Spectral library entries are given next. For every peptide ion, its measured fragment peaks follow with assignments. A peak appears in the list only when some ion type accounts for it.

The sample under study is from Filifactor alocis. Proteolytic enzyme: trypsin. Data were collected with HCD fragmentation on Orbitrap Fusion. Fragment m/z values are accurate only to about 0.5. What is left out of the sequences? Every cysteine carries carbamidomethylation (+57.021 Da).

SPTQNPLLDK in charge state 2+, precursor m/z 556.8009
146.97	249	y1+
156.99	676	a2+
185.00	565	b2+
262.18	489	y2+
358.03	165	y3-NH3+
375.20	405	y3+
414.13	162	b4+
455.85	184	y8-H2O++
464.91	139	y8++
513.19	707	y9++
528.23	346	b5+
585.38	917	y5+
586.35	209	y5+ iso1
699.34	775	y6+
700.19	333	y6+ iso1
810.38	261	y7-NH3+
811.47	157	y7-NH3+ iso1
827.33	333	y7+
828.29	229	y7+ iso1
928.41	999	y8+
929.30	689	y8+ iso1
Estimated probability: 99%

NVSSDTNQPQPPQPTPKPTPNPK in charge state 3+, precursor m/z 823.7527
186.06	363	a2+
214.04	159	b2+
226.08	76	y2-H2O+
244.16	55	y2+
538.64	45	y10++
633.19	72	b12++
635.32	50	y6-H2O+
651.62	63	y12++
691.04	93	y13-H2O++
699.81	999	y13++
755.38	92	y14-NH3++ or y14-H2O++
812.64	899	y15++
829.26	63	b8-NH3+
846.29	110	b8+
867.77	94	y16-H2O++ or y16-NH3++
933.64	91	y17++
984.20	71	y18++
1041.74	68	y19++
1076.41	124	y10+
1077.48	78	y10+ iso1
1085.17	89	y20++
1128.72	351	y21++
1301.48	48	y12+
1398.63	136	y13+
1399.63	112	y13+ iso1
Estimated probability: 99%

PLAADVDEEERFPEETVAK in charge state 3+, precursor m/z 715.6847
147.04	76	y1+
183.10	333	a2+
211.05	197	b2+
218.13	137	y2+
282.05	100	b3+
468.19	62	b5+
603.30	71	y10++
789.88	107	y13++
839.58	228	y14++
897.05	195	y15++
932.59	246	y16++
968.12	999	y17++
1024.95	263	y18++
Estimated probability: 99%